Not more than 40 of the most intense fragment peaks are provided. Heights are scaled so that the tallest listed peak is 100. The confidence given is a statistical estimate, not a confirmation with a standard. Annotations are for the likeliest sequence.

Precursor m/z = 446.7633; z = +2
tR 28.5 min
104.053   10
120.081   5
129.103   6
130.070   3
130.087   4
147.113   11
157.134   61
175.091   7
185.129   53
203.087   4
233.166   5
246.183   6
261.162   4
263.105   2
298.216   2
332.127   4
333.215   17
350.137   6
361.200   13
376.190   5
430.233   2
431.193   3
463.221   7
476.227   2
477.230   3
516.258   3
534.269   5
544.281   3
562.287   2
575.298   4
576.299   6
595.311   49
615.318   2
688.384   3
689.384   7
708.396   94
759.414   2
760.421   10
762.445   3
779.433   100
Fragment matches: y1 147.113; y2 246.183; y3 333.215; y5 595.311; y6 708.396; y7 779.433; b2 185.129; b3 298.216; y1-18 129.103; y1-17 130.087; y4-18 430.233; a2 157.134; int. LF-28 233.166; int. LF 261.162; int. FD 263.105; int. FDS-18 332.127; int. FDS 350.137; int. LFD 376.190; int. LFDS 463.221; F immonium 120.081
Proposed sequence: IALFDSVK (0.99)
Molecular formula: C42H69N9O12
Monoisotopic mass: 891.5066 Da
Precursor error: +6.1 ppm
Backbone bonds with an ion: 6 of 7
Neutral mass: 891.512 Da
Apparently also in the isolation window: MAIVDWR, 2+, precursor 445.73. Ions: b2 203.087; y2 361.200; y3 476.227; y4 575.298; y5 688.384; y6 759.414

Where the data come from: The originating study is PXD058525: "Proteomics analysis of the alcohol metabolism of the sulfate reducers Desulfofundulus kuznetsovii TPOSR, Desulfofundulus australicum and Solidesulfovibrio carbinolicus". Sample conditions: material: cells; genotype: wild type; treatment: electron donor: methanol; dose: 20 mM; medium: sulfate basal medium with cobalt and vitamin B12; time: mid-exponential phase. enzyme=trypsin. Acquisition details: instrument Orbitrap Exploris 480, fragmentation HCD.